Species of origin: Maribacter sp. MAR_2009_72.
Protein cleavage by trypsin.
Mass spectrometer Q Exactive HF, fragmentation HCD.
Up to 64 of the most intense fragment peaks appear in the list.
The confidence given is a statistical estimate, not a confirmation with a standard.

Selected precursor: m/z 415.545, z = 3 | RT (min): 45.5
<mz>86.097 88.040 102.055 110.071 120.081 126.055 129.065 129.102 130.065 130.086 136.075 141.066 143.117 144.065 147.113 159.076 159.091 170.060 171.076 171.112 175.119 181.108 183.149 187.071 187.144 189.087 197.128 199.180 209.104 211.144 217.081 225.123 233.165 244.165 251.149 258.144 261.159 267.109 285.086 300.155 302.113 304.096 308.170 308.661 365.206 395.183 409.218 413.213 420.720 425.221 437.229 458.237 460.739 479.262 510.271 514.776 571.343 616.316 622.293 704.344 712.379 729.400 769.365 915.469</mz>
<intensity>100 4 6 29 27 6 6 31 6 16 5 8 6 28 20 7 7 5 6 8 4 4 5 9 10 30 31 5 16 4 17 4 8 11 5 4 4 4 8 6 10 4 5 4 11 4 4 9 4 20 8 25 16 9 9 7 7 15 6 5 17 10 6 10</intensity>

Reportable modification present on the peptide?
None to report.

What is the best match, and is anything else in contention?
#1 DTIGELHNAFK, fairly confident

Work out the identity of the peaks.
86.097 (imm(L/I)), 88.040 (a1), 102.055 (imm(E)), 110.071 (imm(H)), 120.081 (imm(F)), 129.102 (y1-18), 130.086 (y1-17), 143.117 (internal IG-28), 147.113 (y1), 159.076 (internal GE-28), 171.112 (internal IG), 187.071 (internal GE), 189.087 (a2), 217.081 (b2), 251.149 (internal LH), 300.155 (y5-17^2), 308.661 (y5^2), 365.206 (y6^2), 420.720 (y7-18^2), 458.237 (y8^2), 479.262 (y4), 514.776 (y9^2), 616.316 (y5), 712.379 (y6-17), 729.400 (y6), 915.469 (y8)

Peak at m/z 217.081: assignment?
m/z 217.081 corresponds to b2, i.e. the first 2 residues (DT), charge 1+.

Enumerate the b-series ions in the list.
b2.

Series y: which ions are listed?
y1, y4, y5, y6, y8 and y9.

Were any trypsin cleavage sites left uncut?
None.